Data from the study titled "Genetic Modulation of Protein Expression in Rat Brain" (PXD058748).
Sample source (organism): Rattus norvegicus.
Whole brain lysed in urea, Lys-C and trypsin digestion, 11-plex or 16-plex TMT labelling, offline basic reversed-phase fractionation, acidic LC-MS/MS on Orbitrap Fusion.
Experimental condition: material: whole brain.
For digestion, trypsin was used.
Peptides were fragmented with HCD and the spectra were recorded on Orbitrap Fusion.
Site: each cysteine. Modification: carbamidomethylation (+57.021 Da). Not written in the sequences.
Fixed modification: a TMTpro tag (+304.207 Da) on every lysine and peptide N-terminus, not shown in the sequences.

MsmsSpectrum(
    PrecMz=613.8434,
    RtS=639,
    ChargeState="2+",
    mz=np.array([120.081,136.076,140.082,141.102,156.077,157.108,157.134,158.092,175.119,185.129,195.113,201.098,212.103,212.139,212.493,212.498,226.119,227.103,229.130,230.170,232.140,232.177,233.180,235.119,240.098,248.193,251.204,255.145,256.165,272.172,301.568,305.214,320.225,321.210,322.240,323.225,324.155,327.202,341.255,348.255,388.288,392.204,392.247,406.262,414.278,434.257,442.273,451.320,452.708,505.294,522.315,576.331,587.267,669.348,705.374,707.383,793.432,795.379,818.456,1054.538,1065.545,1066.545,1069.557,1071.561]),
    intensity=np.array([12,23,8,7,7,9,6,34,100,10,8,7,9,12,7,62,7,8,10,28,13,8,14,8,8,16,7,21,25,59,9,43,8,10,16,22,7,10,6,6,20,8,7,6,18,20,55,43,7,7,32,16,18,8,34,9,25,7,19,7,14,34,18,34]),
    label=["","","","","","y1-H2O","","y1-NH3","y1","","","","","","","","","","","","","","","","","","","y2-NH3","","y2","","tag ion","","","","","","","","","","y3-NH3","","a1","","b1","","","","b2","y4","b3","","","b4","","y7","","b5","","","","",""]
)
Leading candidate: EAAELHPR 99%
Modified residues: only the fixed ones | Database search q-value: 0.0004 | Protein: PHD finger protein 3 (Phf3, D3ZKI5) | Protein positions: 229-236 | Taxon: Rattus norvegicus | Precursor neutral mass: 1225.672 Da